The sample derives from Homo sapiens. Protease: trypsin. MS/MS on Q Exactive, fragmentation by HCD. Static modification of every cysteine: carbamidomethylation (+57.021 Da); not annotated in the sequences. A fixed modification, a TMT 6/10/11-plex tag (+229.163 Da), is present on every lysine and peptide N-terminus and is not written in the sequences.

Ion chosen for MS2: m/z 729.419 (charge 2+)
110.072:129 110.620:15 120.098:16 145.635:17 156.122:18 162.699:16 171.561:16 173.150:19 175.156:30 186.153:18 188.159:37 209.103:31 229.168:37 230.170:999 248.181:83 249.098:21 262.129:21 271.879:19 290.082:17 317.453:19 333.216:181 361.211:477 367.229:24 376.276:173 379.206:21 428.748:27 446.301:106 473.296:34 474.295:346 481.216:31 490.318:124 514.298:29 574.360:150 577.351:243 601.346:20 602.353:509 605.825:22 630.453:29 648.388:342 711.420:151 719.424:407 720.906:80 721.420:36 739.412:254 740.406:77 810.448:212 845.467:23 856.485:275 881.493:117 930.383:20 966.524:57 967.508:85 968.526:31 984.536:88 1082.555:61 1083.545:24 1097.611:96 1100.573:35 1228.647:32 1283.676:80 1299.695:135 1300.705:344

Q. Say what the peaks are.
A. 230.170 is tag ion, 602.353 is b3, 361.211 is b1, 719.424 is y5, 474.295 is b2, 648.388 is y4, 856.485 is y6, 739.412 is b4, 577.351 is y3, 810.448 is b5, 333.216 is a1, 376.276 is y1, 711.420 is a4, 574.360 is a3, 110.072 is H immonium, 490.318 is y2, 881.493 is b6, 446.301 is a2, 984.536 is y7, 967.508 is y7-17, 720.906 is prec-17^2, 1082.555 is b8, 966.524 is y7-18, 473.296 is y2-17, 209.103 is int. HA, 968.526 is b7, 428.748 is y6^2, 379.206 is int. LQH

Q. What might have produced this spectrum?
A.
1. MLQHAASNK 99%

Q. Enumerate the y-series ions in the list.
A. y1, y2, y3, y4, y5, y6 and y7.

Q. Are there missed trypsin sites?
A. Zero.